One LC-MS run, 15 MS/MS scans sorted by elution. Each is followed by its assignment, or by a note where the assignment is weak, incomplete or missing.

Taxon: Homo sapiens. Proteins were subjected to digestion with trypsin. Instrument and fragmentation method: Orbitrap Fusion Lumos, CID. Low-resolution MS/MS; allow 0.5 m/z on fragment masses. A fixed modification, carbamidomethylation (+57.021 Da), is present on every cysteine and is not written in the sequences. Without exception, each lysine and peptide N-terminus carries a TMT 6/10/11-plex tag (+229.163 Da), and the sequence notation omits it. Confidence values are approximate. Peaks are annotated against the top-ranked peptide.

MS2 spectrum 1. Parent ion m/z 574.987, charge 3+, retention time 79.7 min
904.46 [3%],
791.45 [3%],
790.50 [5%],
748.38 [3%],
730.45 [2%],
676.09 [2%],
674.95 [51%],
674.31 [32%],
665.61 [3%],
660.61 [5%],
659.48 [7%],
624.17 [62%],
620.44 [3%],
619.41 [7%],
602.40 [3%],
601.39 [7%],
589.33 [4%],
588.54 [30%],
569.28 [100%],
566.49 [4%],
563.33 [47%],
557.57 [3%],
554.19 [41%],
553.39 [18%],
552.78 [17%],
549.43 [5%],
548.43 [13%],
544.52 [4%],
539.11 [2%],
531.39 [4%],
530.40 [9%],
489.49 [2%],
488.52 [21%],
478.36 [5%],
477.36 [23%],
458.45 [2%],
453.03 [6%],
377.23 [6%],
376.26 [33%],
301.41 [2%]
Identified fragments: 376.26 y1, 377.23 y1 isotope, 477.36 y2, 478.36 y2 isotope, 488.52 b8++, 530.40 y3-H2O, 548.43 y3, 549.43 y3 isotope, 552.78 b9++, 569.28 precursor-H2O+++, 588.54 b10++, 601.39 y4-H2O, 619.41 y4, 620.44 y4 isotope, 624.17 b11++, 659.48 b5, 674.31 b12++, 730.45 y5-H2O, 790.50 b6, 791.45 b6 isotope, 904.46 b7
Candidates:
* STAGIMNAEAATK (0.99)
Calculated mass: 1721.9388 Da

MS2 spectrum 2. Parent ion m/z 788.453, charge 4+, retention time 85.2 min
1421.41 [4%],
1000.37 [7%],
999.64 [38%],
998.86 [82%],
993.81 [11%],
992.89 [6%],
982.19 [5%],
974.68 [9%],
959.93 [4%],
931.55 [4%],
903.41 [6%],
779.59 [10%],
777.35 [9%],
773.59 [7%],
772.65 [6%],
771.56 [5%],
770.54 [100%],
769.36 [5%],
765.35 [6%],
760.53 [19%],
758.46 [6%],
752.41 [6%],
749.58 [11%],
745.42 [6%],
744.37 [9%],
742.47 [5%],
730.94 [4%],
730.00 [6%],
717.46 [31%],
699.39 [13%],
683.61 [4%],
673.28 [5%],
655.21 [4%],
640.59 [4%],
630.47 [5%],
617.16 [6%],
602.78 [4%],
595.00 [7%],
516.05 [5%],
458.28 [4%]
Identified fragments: 595.00 y6++, 640.59 y10+++, 673.28 b7++, 683.61 y11+++, 699.39 b2-NH3, 773.59 y7++, 903.41 y9++, 974.68 b4, 982.19 b10++
Candidates:
* EKEEEELMEKPQKETK (0.99)
Calculated mass: 3149.7868 Da

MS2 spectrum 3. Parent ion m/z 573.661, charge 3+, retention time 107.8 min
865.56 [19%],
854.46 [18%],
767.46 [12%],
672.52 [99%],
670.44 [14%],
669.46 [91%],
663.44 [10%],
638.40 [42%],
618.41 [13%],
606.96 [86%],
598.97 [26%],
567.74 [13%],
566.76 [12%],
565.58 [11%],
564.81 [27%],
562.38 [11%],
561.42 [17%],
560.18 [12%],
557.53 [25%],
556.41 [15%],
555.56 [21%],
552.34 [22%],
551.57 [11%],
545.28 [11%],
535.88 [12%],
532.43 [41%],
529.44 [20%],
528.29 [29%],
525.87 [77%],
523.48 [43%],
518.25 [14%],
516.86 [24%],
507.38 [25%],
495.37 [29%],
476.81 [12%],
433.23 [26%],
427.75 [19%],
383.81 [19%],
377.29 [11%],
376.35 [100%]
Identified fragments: 376.35 y1, 377.29 y1 isotope, 383.81 b6++, 427.75 y5++, 433.23 b7++, 476.81 b8++, 523.48 y2, 525.87 y7++, 532.43 b9-H2O++, 567.74 precursor-H2O+++, 598.97 b10++, 638.40 y3, 663.44 b11-H2O++, 669.46 b5, 670.44 b5 isotope, 672.52 b11++, 767.46 y4, 854.46 y5, 865.56 b7
Candidates:
* SAPALPVSEDFK (0.99)
Calculated mass: 1717.9656 Da

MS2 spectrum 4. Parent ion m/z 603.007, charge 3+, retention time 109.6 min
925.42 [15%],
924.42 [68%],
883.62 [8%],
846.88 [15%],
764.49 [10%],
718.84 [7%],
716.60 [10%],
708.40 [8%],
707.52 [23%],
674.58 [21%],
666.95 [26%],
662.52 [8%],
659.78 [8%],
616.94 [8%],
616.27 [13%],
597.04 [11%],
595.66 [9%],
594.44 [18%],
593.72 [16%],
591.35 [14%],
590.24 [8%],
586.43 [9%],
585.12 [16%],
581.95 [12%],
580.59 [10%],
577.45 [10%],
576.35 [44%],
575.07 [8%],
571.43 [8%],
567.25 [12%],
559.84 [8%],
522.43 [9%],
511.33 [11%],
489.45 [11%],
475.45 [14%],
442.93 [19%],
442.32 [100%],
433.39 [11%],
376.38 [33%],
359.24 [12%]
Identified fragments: 359.24 b1, 376.38 y1, 442.32 y6++, 475.45 y2, 511.33 b6++, 522.43 y7++, 559.84 b7++, 576.35 y3, 577.45 y3 isotope, 616.27 b8++, 666.95 b9++, 707.52 b10-H2O++, 764.49 b4, 883.62 y6, 924.42 b5, 925.42 b5 isotope
Candidates:
* EELYCPPITVK (0.99)
Calculated mass: 1806.0003 Da

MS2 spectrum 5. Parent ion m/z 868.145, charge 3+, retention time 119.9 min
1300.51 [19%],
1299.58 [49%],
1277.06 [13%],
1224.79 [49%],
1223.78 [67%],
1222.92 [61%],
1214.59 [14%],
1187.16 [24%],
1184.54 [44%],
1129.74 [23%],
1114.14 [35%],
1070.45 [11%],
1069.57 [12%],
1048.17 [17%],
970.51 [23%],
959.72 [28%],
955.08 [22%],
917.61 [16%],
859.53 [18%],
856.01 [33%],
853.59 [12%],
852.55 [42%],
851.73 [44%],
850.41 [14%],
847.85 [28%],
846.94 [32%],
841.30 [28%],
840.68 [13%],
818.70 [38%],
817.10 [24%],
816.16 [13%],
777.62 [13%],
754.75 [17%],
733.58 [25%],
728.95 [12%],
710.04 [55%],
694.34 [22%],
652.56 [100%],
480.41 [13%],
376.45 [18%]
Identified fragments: 376.45 y1, 480.41 y4++ or a2, 652.56 y8++, 694.34 b4, 710.04 y9++, 733.58 y2, 817.10 y11++, 841.30 b5, 955.08 y13++, 959.72 y4, 970.51 b6, 1048.17 y15++, 1069.57 b7, 1114.14 b16++, 1129.74 y16++, 1184.54 b8, 1299.58 b9, 1300.51 b9 isotope
Candidates:
* DYGEFEVDDGTSVLLKK (0.99)
Calculated mass: 2601.4146 Da

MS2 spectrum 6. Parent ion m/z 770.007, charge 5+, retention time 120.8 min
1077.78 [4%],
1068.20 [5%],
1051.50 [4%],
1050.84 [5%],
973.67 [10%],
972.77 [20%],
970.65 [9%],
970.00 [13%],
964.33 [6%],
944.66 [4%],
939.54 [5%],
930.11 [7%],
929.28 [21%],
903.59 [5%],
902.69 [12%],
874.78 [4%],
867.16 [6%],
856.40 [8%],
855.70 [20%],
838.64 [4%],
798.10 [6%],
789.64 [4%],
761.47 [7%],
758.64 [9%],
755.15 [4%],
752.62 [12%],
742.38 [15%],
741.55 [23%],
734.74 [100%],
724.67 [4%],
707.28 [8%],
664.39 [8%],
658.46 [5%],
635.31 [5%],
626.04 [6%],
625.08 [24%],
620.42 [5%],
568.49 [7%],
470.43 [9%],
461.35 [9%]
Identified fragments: 470.43 b7++, 568.49 b9++, 625.08 b10++, 741.55 y12++, 798.10 y13++, 838.64 b15++, 855.70 y14++, 902.69 b17++, 929.28 y15++, 939.54 b7, 970.00 y27+++, 972.77 y16++, 1050.84 y18++
Candidates:
* SHGLESVPVLPGSGEAGVSFDLPAQADTLHSANK (0.90)
Calculated mass: 3845.0001 Da

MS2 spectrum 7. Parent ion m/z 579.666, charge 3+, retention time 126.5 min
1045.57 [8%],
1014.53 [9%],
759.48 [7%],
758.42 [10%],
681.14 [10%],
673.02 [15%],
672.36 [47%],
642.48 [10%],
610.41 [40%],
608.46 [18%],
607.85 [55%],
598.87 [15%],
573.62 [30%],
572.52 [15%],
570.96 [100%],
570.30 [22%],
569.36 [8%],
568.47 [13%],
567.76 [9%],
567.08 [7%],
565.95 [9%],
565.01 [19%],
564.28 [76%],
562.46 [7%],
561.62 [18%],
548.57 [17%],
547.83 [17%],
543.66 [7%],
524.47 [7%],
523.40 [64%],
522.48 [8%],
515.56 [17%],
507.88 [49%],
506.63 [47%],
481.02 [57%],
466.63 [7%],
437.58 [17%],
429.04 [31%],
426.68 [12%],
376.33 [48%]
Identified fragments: 376.33 y1, 426.68 y5++, 507.88 b7++, 523.40 y2, 524.47 y2 isotope, 564.28 b8++, 598.87 b9-H2O++, 607.85 b9++, 610.41 y3, 672.36 b10-H2O++, 1014.53 b7
Candidates:
* LADVEQELSFK (0.99)
Calculated mass: 1735.9762 Da

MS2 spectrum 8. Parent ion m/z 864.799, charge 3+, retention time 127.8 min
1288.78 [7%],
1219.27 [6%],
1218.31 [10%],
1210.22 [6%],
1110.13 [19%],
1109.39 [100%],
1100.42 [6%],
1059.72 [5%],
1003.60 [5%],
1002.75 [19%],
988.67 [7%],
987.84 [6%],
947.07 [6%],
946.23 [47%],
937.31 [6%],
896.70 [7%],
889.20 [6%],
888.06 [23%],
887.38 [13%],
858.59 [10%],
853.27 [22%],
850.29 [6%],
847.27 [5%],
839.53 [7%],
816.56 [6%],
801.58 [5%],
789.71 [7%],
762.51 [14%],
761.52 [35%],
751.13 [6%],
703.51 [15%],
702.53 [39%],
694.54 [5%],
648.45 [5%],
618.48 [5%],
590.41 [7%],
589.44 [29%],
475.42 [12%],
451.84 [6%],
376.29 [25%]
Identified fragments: 376.29 y1, 475.42 y2, 589.44 y3, 590.41 y3 isotope, 648.45 b4, 702.53 y4, 703.51 y4 isotope, 751.13 b12-H2O++, 761.52 b5, 762.51 b5 isotope, 801.58 y5, 858.59 y6 or b6, 887.38 b15-H2O++, 896.70 b15++, 946.23 b16++, 1002.75 b17++, 1059.72 b18++, 1109.39 b19++, 1288.78 b10
Candidates:
* VTFALPDDAETEDTGVLNVK (0.90)
Calculated mass: 2591.3736 Da

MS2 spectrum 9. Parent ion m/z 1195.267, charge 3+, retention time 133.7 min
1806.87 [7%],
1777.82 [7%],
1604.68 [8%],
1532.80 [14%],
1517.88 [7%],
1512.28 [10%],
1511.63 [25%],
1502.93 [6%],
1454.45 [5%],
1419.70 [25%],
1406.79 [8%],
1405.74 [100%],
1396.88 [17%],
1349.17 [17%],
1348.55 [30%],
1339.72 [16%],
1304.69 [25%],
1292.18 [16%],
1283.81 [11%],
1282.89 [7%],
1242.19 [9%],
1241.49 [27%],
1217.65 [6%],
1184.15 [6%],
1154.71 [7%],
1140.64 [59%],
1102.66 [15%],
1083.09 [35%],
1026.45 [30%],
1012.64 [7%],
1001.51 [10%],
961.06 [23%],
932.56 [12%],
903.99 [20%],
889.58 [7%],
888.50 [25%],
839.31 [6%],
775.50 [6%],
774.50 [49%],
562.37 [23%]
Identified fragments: 562.37 y2, 774.50 y4, 775.50 y4 isotope, 888.50 y5, 903.99 b11++, 932.56 b12++, 961.06 b13++, 1001.51 y6, 1026.45 b14++, 1083.09 b15++, 1102.66 y7, 1140.64 b16++, 1154.71 b6, 1184.15 b17++, 1217.65 y8, 1241.49 b18++, 1283.81 b7, 1292.18 b19++, 1304.69 y9, 1339.72 b20-H2O++, 1348.55 b20++, 1396.88 b21-H2O++, 1405.74 b21++, 1419.70 y10, 1454.45 b22++, 1502.93 b23-H2O++, 1511.63 b23++, 1517.88 b9, 1532.80 y11, 1604.68 b24++, 1777.82 y14, 1806.87 b11
Candidates:
* VKPEELESFCEGGMLDSDTLNPDWK (0.99)
Calculated mass: 3582.7831 Da

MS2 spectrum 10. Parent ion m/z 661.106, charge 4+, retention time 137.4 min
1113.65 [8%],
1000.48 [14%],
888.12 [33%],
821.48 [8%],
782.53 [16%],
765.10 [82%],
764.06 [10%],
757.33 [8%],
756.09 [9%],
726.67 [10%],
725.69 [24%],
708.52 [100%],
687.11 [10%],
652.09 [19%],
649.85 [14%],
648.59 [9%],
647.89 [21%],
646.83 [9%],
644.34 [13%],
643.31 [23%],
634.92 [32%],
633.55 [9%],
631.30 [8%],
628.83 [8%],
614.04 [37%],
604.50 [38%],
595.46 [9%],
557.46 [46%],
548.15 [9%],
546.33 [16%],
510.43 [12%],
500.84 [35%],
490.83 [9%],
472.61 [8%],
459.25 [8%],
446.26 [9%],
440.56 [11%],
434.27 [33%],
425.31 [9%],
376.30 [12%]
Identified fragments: 376.30 y1, 434.27 y5++, 472.61 y9+++, 490.83 y6++, 500.84 b7++, 510.43 y10+++, 548.15 y11+++, 557.46 b8++, 614.04 b9++, 633.55 y3, 634.92 y8++, 708.52 y9++, 756.09 y10-H2O++, 765.10 y10++, 821.48 y11++, 888.12 b13++, 1000.48 b7, 1113.65 b8
Candidates:
* IEGEVNEILFCQLHPEQK (0.99)
Calculated mass: 2640.3987 Da

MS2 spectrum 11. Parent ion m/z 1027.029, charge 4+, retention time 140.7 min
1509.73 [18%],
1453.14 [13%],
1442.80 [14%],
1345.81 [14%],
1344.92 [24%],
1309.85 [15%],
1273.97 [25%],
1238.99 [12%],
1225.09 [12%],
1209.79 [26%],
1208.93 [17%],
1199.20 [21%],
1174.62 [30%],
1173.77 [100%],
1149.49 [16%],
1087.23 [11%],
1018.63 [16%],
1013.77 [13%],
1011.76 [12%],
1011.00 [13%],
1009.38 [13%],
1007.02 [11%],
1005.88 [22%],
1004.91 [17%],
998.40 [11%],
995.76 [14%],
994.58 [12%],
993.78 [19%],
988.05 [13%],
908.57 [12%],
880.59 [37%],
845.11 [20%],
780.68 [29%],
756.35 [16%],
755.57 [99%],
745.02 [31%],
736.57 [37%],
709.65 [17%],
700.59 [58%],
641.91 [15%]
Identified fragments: 745.02 b14++, 755.57 y14++, 880.59 b17++, 1173.77 y10 or y22++, 1273.97 y24++, 1344.92 y26++, 1509.73 y14
Candidates:
* GEGAITSSAITTVAAEAPVLPLSTEPPAAPATSAYTCFR (0.60)
* anything else (0.40)

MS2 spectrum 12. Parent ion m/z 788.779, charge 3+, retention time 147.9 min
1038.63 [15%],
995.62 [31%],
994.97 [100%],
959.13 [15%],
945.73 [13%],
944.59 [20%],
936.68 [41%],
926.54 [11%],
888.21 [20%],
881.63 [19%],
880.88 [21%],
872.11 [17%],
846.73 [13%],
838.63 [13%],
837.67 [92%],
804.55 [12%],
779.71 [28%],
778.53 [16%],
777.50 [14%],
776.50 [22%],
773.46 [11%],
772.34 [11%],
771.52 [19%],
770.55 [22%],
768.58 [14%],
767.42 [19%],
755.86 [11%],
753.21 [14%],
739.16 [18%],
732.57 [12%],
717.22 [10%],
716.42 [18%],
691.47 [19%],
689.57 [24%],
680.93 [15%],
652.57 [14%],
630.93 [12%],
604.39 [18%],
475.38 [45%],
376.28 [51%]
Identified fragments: 376.28 y1, 475.38 y2, 604.39 y3, 680.93 b11++, 691.47 y4, 716.42 b12++, 732.57 b5, 804.55 y5, 837.67 b14++, 872.11 b15-H2O++, 926.54 b7-H2O, 936.68 b16-H2O++, 944.59 b7, 994.97 b17++
Candidates:
* VQSSTLVSSLEAELSEVK (0.90)
Calculated mass: 2363.3201 Da

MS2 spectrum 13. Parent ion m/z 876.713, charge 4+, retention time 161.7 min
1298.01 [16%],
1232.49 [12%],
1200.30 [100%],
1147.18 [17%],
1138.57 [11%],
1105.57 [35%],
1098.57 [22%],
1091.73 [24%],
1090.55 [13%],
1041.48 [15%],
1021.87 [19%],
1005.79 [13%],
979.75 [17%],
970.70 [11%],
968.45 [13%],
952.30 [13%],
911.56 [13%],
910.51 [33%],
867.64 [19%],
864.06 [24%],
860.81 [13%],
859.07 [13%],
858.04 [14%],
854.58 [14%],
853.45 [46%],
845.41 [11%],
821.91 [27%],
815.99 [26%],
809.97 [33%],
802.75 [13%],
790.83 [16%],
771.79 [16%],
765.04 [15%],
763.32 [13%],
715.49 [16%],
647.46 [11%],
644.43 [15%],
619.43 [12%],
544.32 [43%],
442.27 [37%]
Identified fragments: 442.27 y4, 644.43 b4, 765.04 y15++, 853.45 y8, 854.58 y8 isotope, 910.51 y9, 911.56 y9 isotope, 979.75 b17-H2O++, 1041.48 y10, 1090.55 b19++, 1098.57 y11, 1105.57 b9, 1147.18 b20++, 1200.30 y23++, 1232.49 b22++, 1298.01 b23++
Candidates:
* STLITDGSTPINLFNTAFGLLGMGPEGQPLGR (0.90)
Calculated mass: 3502.8333 Da

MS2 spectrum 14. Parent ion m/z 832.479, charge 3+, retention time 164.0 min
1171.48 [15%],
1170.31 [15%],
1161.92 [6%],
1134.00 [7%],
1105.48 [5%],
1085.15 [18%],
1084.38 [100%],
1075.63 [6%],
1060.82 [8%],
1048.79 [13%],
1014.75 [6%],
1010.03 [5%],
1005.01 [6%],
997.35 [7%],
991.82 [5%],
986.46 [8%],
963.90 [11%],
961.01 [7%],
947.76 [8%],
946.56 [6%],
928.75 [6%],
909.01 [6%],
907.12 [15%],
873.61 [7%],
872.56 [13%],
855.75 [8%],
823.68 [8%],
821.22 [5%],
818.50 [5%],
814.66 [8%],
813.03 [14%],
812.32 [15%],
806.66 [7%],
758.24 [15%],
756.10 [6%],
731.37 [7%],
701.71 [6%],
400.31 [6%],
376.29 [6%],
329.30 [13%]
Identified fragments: 329.30 b1, 400.31 y4, 756.10 y11++, 812.32 y12++, 872.56 b6, 873.61 b6 isotope, 1048.79 b14++, 1084.38 y17++
Candidates:
* VPAFLDLFMQSLFKPGAR (0.60)
* anything else (0.40)

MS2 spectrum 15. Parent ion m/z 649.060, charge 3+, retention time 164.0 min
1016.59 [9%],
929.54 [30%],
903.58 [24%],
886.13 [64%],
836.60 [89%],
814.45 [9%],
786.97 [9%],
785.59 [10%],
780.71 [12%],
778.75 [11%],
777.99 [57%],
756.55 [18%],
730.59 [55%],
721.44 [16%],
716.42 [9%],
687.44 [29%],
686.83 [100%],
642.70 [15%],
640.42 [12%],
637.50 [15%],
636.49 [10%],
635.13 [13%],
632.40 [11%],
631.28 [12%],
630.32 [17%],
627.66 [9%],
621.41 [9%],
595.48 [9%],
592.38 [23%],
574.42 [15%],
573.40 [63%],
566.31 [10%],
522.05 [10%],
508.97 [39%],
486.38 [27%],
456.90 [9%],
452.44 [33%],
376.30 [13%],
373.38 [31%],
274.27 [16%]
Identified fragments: 274.27 y2, 373.38 y3, 452.44 b6++, 486.38 y4, 508.97 b7++, 522.05 y9++, 566.31 b8++, 573.40 y5, 574.42 y5 isotope, 595.48 y10++, 621.41 b9-H2O++, 630.32 b9++, 686.83 b10++, 721.44 b11-H2O++, 730.59 b11++, 756.55 b5, 777.99 b12-H2O++, 786.97 b12++, 814.45 y7, 836.60 b13++, 886.13 b14++, 903.58 b6, 929.54 y8, 1016.59 b7
Candidates:
* ISVINFLDQLSLVVR (0.99)
Calculated mass: 1944.1611 Da